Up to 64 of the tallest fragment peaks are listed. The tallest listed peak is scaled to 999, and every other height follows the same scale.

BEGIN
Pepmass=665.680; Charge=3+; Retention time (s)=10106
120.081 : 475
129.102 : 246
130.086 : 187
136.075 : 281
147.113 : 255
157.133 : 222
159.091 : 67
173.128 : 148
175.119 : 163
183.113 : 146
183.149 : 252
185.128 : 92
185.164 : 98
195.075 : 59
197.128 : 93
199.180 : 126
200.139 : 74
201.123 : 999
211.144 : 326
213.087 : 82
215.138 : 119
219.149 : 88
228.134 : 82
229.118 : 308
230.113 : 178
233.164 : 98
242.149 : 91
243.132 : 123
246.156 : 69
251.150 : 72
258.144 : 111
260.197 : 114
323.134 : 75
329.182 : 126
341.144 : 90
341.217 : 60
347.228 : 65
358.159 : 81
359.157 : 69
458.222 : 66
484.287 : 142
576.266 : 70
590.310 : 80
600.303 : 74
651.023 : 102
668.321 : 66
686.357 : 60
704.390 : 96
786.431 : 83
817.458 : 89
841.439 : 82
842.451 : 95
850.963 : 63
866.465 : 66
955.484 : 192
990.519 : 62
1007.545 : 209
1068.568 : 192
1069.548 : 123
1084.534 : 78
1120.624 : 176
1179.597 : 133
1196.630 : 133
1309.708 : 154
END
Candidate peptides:
1. DLETQVIQLNEQ(deam)VHSLK	0.90
2. DLETQVIQLN(deam)EQVHSLK	0.05
Localization is not certain.
PTMs: deamidation on Q12
Measured neutral mass: 1994.018 Da
Residues the ladder does not order: D1-L2, T4-V6, E11-V13
Marked peaks (first sequence):
147.113 y1 +K
260.197 y2 +L
347.228 y3 +S
484.287 y4 +H
841.439 y7 +EQ(deam)V
955.484 y8 +N
1068.568 y9 +L
1196.630 y10 +Q
1309.708 y11 +I
229.118 b2 +DL
358.159 b3 +E
129.102 y1-H2O
130.086 y1-NH3
1179.597 y10-NH3
668.321 b6-H2O
201.123 a2
329.182 int(TQV)
341.144 int(ETQ-H2O)
341.217 int(QVI)
359.157 int(ETQ)
458.222 int(ETQV)

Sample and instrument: The sample was prepared from Homo sapiens. Recorded for this sample: run type: fraction series; strain: HEK293; material: cells; dose: 250 µg peptide; fraction: 03. The peptides result from digestion with trypsin. Tandem mass spectra were obtained by HCD.